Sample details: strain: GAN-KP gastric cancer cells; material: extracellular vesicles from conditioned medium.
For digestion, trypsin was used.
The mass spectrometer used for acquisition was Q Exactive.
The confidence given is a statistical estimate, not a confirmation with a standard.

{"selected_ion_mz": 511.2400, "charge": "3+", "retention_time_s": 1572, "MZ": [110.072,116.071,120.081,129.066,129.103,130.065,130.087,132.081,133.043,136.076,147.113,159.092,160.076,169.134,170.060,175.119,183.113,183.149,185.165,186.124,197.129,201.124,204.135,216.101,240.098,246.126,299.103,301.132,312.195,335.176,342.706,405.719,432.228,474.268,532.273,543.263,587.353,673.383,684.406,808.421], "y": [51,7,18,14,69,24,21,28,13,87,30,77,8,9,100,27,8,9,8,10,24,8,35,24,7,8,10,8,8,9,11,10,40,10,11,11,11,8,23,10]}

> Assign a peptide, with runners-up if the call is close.
WEQDYHLQPMGK (prob. 0.99)

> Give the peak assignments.
110.072 -> imm H; 129.103 -> y1-H2O; 130.087 -> y1-NH3; 136.076 -> imm Y; 147.113 -> y1; 159.092 -> imm W; 186.124 -> y2-H2O; 204.135 -> y2; 301.132 -> YH internal; 335.176 -> y3; 405.719 -> y7^2; 432.228 -> y4; 543.263 -> y5-NH3

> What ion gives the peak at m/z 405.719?
The signal at m/z 405.719 corresponds to y7^2, namely the last 7 residues (HLQPMGK), charge 2+.

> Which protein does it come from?
Anoctamin-6 (Ano6, Q6P9J9), residues 650 to 661.

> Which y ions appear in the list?
y1, y2, y3, y4 and y7.

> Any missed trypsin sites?
No missed cleavages.